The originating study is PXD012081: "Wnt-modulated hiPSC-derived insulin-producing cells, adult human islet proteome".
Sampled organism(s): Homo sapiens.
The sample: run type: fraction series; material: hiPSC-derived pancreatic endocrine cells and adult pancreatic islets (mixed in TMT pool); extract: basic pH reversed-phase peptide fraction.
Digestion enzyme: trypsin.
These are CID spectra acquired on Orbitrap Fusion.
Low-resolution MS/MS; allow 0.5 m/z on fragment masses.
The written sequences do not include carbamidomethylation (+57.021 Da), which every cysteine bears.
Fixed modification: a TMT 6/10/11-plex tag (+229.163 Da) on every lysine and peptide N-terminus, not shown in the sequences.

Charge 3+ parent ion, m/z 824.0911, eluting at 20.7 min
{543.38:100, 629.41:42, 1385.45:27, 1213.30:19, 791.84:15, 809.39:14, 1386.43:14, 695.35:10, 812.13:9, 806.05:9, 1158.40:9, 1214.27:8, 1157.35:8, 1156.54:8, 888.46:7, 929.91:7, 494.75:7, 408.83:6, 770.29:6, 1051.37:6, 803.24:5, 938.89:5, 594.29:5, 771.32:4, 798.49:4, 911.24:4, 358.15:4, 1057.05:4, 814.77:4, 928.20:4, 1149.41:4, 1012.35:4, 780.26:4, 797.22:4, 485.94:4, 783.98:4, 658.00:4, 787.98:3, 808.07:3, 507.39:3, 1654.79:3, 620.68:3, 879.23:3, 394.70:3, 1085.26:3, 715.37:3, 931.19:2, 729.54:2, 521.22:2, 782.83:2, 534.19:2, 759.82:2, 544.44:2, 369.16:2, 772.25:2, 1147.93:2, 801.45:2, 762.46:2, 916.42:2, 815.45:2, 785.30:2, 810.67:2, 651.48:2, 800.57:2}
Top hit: QKTPGN[Deamidated]GDGGSTSETPQPPR
Estimated confidence: near certain
Elemental formula: C97[13C]8H170N28[15N]2O38; Precursor mass error: +0.5 ppm; Bonds covered: 11 of 19; Precursor neutral mass: 2469.251 Da; Order not fixed by the main ion series: P4-G5, G7-D8, G10-S11, T12-E14, P16-Q17, P18-R20
Matched peaks:
358.15 b1
369.16 y3
408.83 b3^2
485.94 b5^2
543.38 b6^2
594.29 y5
629.41 b8^2
658.00 b9^2
695.35 y6
715.37 b2
770.29 y16-H2O^2
798.49 b3-H2O
888.46 b14^2
929.91 b15-H2O^2
938.89 b15^2
1012.35 y9
1057.05 y19^2
1156.54 y11
1385.45 y14
1386.43 y14+i
1654.79 y17